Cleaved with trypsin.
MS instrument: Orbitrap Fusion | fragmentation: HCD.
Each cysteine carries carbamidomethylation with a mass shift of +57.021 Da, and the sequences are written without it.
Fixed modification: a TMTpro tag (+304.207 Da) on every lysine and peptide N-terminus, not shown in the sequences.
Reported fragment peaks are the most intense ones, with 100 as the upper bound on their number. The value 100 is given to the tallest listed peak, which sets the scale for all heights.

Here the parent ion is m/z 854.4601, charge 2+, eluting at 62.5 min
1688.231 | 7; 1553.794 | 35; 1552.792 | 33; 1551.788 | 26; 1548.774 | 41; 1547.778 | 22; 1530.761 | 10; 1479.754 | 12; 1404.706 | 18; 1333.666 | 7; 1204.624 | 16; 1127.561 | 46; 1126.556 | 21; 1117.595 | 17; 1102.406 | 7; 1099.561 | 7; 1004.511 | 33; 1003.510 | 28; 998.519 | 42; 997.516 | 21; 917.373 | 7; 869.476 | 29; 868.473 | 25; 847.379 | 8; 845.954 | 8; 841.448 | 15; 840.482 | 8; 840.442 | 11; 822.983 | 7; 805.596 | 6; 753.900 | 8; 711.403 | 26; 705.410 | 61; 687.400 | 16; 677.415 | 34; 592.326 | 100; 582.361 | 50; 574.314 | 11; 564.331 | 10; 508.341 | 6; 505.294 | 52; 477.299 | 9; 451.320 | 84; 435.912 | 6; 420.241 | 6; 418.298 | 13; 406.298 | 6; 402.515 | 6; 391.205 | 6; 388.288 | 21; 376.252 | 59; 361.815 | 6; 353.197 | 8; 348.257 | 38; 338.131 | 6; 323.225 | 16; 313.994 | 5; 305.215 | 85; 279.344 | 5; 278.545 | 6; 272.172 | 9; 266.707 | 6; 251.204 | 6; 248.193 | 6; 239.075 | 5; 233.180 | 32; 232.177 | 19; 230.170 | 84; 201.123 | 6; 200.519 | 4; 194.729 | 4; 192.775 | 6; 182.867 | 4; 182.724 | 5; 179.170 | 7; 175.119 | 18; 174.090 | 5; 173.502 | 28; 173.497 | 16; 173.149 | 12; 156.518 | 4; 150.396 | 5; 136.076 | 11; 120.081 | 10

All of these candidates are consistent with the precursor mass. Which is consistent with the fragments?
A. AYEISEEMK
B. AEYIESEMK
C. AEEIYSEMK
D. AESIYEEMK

Best fit: D
The b and y ion matches total 8 for A, 7 for B, 7 for C and 12 for D.

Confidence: almost certain, 99%
Annotation: b3 = 592.33, tag ion = 305.22, y1 = 451.32, b4 = 705.41, b1 = 376.25, b2 = 505.29, y2 = 582.36, a1 = 348.26, a4 = 677.42, y5 iso1 = 1004.51, y5 = 1003.51, y3 = 711.40, b5 = 868.47, b7 = 1126.56, b6 = 997.52, b4-H2O = 687.40, b3-H2O = 574.31, imm. Y = 136.08, y4 = 840.44, a3 = 564.33, a2 = 477.30, precursor-NH3++ = 845.95, a5 = 840.48, y6-NH3 = 1099.56